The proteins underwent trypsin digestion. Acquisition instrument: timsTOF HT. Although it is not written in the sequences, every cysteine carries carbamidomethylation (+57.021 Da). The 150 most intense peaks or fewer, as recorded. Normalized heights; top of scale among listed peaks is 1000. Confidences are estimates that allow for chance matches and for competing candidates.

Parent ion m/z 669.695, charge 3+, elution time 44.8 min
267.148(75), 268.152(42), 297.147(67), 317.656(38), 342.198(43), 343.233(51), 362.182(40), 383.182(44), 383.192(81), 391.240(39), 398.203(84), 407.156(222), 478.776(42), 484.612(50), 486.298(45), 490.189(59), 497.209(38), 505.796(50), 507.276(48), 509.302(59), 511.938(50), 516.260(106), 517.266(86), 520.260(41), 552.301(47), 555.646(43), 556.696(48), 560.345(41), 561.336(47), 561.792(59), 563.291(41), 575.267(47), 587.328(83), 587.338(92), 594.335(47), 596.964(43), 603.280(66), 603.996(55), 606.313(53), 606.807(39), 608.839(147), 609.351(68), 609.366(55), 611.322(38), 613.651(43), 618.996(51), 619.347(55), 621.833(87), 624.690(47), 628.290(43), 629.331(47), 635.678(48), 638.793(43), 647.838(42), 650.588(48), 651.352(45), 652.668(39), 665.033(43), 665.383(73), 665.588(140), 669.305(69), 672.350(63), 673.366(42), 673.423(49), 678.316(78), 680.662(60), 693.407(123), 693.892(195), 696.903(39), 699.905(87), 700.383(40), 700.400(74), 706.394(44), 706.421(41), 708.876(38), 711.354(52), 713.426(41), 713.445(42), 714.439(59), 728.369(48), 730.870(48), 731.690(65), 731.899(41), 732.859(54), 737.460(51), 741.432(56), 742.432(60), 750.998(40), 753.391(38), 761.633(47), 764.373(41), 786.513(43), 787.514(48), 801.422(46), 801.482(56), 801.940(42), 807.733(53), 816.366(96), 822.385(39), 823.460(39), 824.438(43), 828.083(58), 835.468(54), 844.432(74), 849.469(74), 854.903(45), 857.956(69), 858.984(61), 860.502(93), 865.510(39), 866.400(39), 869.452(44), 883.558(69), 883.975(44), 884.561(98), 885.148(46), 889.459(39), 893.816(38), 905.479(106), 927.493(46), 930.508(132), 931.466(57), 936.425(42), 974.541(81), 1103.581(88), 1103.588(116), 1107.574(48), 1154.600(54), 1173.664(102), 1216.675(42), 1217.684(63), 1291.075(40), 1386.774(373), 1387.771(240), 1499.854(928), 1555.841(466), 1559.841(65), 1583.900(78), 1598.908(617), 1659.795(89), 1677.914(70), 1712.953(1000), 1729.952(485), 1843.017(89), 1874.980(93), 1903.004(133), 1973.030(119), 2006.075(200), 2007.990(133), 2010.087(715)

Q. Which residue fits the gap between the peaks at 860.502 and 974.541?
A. The gap comes to 114.039. The residue that fits is asparagine (N), residue mass 114.043.

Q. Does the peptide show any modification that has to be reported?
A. No modifications to list.

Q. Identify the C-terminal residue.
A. Lysine (K)

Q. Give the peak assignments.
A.
mz,ion
343.233,y3
713.426,y7
860.502,y8
974.541,y9
1103.581,y10
552.301,y10^2+
1216.675,y11
608.839,y11^2+
665.383,y12^2+
1386.774,y13
693.892,y13^2+
1499.854,y14
1729.952,y16
407.156,b3
678.316,b6
741.432,y14-18^2+
1583.900,y15-17
1712.953,y16-17
1874.980,y17-18
490.189,b4-18
603.280,b5-18
1387.771,y13 13C

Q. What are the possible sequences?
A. NYETIGILENFGGQKPVK [very strong]

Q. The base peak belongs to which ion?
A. m/z 1712.953 is assigned as y16-17, that is, the last 16 residues (ETIGILENFGGQKPVK), charge 1+ after loss of ammonia.

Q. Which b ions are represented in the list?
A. b3 and b6.

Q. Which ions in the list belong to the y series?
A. y3, y7, y8, y9, y10, y11, y12, y13, y14 and y16.